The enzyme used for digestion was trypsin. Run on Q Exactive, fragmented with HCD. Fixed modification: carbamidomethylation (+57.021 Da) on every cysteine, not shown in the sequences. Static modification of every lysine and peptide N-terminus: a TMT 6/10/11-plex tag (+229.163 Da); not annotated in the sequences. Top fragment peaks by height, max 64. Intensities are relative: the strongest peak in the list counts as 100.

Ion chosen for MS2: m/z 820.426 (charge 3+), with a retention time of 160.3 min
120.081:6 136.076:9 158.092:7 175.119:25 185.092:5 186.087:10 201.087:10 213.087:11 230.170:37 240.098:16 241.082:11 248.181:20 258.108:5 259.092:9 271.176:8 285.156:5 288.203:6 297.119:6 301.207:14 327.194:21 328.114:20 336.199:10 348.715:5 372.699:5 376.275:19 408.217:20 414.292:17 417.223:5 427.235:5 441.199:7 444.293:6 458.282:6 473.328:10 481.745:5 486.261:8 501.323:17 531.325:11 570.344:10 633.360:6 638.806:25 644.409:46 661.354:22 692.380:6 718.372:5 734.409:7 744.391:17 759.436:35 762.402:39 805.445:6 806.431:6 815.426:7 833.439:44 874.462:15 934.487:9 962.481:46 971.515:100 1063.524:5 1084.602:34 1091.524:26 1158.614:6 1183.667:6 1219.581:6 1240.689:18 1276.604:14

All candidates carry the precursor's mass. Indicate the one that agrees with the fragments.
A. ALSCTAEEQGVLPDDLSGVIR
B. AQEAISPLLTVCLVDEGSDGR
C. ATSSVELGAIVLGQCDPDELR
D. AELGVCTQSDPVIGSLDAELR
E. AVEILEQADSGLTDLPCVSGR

Answer: A
In terms of matched b and y ions, the counts are 22 for A, 2 for B, 3 for C, 3 for D and 2 for E.

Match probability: 99%
Peak assignments: 158.09 [y1-NH3], 175.12 [y1], 185.09 [internal PD-CO], 186.09 [internal QG], 201.09 [internal AE], 213.09 [internal PD], 230.17 [tag ion], 240.10 [internal EQ-H2O], 241.08 [internal EE-H2O], 258.11 [internal EQ], 259.09 [internal EE], 271.18 [y2-NH3], 285.16 [internal QGV], 288.20 [y2], 301.21 [b1], 328.11 [internal PDD], 414.29 [b2], 441.20 [internal LPDD], 444.29 [y4], 473.33 [a3], 486.26 [y9²⁺], 501.32 [b3], 531.33 [y5], 633.36 [a4], 644.41 [y6], 661.35 [b4], 734.41 [a5], 744.39 [b5-H2O], 759.44 [y7], 762.40 [b5], 805.45 [a6], 815.43 [b6-H2O], 833.44 [b6], 874.46 [y8], 934.49 [a7], 962.48 [b7], 971.52 [y9], 1063.52 [a8], 1084.60 [y10], 1091.52 [b8], 1183.67 [y11], 1219.58 [b9], 1240.69 [y12], 1276.60 [b10]